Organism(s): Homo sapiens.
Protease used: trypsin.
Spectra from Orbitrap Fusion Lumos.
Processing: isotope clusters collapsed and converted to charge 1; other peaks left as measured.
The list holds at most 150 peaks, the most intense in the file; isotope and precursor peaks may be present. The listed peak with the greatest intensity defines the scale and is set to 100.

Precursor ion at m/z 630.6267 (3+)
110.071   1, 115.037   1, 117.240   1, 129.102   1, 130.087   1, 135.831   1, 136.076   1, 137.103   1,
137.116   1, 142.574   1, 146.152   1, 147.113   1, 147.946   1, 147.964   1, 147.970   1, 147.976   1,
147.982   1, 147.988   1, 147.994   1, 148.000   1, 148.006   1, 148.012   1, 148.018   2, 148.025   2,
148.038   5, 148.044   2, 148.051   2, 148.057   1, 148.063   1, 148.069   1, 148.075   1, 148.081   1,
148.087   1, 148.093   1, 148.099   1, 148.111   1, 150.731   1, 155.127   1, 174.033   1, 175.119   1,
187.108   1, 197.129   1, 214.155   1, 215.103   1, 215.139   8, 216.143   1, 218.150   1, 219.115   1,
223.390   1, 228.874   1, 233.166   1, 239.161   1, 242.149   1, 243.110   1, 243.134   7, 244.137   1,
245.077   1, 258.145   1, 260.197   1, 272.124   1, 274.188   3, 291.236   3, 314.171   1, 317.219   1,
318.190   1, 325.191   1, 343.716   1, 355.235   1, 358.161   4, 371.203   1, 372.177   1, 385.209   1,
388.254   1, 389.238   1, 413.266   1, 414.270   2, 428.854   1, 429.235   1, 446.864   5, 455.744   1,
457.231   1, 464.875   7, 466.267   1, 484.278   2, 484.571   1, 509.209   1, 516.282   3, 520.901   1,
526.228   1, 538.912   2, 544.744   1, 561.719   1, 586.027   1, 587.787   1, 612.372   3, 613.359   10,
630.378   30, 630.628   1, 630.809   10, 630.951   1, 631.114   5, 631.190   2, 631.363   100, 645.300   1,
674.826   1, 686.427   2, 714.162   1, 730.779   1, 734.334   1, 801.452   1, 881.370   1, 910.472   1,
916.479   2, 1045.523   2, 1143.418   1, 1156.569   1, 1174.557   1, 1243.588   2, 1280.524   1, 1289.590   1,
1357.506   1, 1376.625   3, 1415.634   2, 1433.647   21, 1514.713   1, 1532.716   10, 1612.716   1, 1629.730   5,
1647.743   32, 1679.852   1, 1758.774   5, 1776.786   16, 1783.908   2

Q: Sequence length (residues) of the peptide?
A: Number of residues: 17.

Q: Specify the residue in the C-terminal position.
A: That is lysine (K).

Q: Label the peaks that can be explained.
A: 155.127 [y(1)+] | 291.236 [y(2)+] | 686.427 [y(6)+] | 343.716 [y(6)++] | 801.452 [y(7)+] | 916.479 [y(8)+] | 1045.523 [y(9)+] | 1174.557 [y(10)+] | 587.787 [y(10)++] | 1289.590 [y(11)+] | 645.300 [y(11)++] | 1376.625 [y(12)+] | 1433.647 [y(13)+] | 1532.716 [y(14)+] | 1647.743 [y(15)+] | 1776.786 [y(16)+] | 243.134 [b(2)+] | 358.161 [b(3)+] | 457.231 [b(4)+] | 137.116 [y(1)-H2O+] | 388.254 [y(3)-H2O+] | 389.238 [y(3)-NH3+] | 1415.634 [y(13)-H2O+] | 1514.713 [y(14)-H2O+] | 1629.730 [y(15)-H2O+] | 1758.774 [y(16)-H2O+] | 215.139 [a(2)+] | 429.235 [a(4)+] | 630.628 [precursor+++] | 187.108 [DV-CO internal] | 215.103 [DV internal] | 245.077 [ED internal] | 272.124 [DVG internal] | 216.143 [a(2)+ M+1] | 244.137 [b(2)+ M+1]

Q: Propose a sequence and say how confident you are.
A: IEDVGSDEEDDSGK[Label:13C(6)15N(2)]DK[Label:13C(6)15N(2)]K[Label:13C(6)15N(2)] (confident)

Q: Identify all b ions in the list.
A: b2, b3 and b4.

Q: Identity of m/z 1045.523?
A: m/z 1045.523 = y(9)+; the last 9 residues (EDDSGKDKK), charge 1+.

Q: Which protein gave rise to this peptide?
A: Heat shock protein HSP 90-beta (HSP90AB1, P08238), residues 250 to 266; number of other genes with the same peptide: 1.